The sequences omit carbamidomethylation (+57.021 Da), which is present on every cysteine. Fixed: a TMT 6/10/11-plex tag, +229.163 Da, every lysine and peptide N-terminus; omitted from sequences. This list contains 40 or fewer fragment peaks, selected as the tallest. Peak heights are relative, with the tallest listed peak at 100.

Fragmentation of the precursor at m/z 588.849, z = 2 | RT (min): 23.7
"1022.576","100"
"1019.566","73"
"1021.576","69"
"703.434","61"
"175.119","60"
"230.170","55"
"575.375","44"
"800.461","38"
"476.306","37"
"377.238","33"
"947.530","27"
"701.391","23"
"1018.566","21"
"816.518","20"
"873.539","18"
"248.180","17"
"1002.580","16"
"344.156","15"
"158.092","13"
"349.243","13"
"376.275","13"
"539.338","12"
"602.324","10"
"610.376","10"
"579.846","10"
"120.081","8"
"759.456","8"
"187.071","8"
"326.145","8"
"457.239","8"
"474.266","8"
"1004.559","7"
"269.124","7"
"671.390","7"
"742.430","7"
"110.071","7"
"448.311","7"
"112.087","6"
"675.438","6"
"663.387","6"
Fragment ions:
- 703.434: b4
- 175.119: y1
- 230.170: whole tag
- 575.375: b3
- 800.461: y7
- 476.306: b2
- 377.238: b1
- 701.391: y6
- 816.518: b5
- 873.539: b6
- 1002.580: b7
- 344.156: y3-NH3
- 158.092: y1-NH3
- 349.243: a1
- 602.324: y5
- 579.846: precursor-H2O++
- 120.081: F immonium
- 187.071: int(GE)
- 457.239: y4-NH3
- 474.266: y4
- 448.311: a2
- 112.087: R-NH3 immonium
- 675.438: a4
Assignment: FVVQLGER [secure, 99%]
Modifications: only the fixed ones; Elemental formula: C51[13C]4H90N13[15N]O14; Calculated monoisotopic mass: 1175.6865 Da; Intensity explained: 57%; Bonds covered: 7 of 7; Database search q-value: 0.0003; Protein match: 26S proteasome regulatory subunit 7 homolog (CTHT_0054470, G0SBR1); Location: 123-130; Taxon: Chaetomium thermophilum; Observed mass: 1175.683 Da; Order taken from the database: none

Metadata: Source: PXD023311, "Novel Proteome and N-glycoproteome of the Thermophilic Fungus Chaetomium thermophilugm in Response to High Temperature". Source species: Thermochaetoides thermophila. Conditions of this sample: strain: CGMCC 3.17990; material: mycelium; medium: CCM medium; time: 3 days growth; temperature: 30, 50 and 55 °C mixed in one TMT set; fraction: 17. Protein digestion was performed with trypsin. For these measurements the instrument was Q Exactive Plus and fragmentation was done by HCD.